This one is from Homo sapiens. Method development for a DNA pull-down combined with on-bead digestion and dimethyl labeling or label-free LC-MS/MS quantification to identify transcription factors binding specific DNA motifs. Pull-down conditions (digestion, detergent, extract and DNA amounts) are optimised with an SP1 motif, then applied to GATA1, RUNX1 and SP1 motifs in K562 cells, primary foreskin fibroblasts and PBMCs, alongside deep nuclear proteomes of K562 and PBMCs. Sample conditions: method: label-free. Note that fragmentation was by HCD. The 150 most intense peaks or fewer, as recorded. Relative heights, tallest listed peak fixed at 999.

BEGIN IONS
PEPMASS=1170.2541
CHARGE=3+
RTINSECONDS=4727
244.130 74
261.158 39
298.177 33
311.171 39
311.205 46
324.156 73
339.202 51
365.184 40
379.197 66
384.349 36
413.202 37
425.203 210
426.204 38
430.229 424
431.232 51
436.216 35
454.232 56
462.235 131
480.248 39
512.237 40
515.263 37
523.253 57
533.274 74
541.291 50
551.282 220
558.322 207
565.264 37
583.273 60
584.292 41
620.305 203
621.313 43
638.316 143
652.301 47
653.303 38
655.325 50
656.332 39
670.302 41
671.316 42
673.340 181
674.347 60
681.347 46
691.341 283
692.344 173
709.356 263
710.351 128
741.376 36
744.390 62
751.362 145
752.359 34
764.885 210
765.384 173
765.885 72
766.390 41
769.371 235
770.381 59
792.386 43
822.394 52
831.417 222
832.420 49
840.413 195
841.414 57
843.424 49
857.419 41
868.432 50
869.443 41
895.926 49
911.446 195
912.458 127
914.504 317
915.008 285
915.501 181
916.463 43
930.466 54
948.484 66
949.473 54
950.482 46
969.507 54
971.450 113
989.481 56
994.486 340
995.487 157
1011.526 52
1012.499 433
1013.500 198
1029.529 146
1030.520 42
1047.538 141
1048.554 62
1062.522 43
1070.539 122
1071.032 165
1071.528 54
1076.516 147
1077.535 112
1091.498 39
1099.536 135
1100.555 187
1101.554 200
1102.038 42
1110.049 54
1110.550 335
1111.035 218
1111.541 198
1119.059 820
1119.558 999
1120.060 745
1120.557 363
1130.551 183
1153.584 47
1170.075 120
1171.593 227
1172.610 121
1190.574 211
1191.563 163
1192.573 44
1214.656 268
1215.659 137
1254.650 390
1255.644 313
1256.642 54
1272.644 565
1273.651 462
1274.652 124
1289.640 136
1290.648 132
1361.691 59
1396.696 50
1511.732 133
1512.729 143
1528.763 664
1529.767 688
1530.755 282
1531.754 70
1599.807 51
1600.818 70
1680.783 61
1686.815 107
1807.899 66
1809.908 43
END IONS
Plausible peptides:
* IFPPETSASVAATPPPSTASAPAAVNSSASADKPLSN | 99%
Formula: C152H242N40O55; Mass error: +1.0 ppm; Share of listed intensity explained: 58%; Bonds covered: 19 of 36
Assigned peaks: y4 430.229; y5 558.322; y6 673.340; y7 744.390; y8 831.417; y10 989.481; y11 1076.516; y12 1190.574; y13 1289.640; y16 1528.763; y16++ 764.885; y17 1599.807; y18 1686.815; y23++ 1070.539; y24++ 1119.059; b2 261.158; b8 843.424; b9 930.466; b10 1029.529; b11 1100.555; b13 1272.644; y4-NH3 413.202; y5-NH3 541.291; y16-NH3 1511.732; y24-H2O++ 1110.049; y24-NH3++ 1110.550; b10-H2O 1011.526; b12-H2O 1153.584; b13-H2O 1254.650; int DK 244.130; int PLS 298.177; int APAA 311.171; int PPE 324.156; int PAAV 339.202; int PPPS 379.197; int PPET 425.203; int PPSTA 454.232; int PPPST 480.248; int PPETS 512.237; int PPPSTA 551.282; int PPETSA 583.273; int PPET M+1 426.204; y4 M+1 431.232; y6 M+1 674.347; y16++ M+1 765.384; y16++ M+2 765.885; y16++ M+3 766.390; y8 M+1 832.420; y23++ M+1 1071.032; y23++ M+2 1071.528; b11 M+1 1101.554; y24++ M+1 1119.558; y24++ M+2 1120.060; y24++ M+3 1120.557; b13-H2O M+1 1255.644; b13-H2O M+2 1256.642; b13 M+1 1273.651; b13 M+2 1274.652; y13 M+1 1290.648; y16-NH3 M+1 1512.729; y16 M+1 1529.767; y17 M+1 1600.818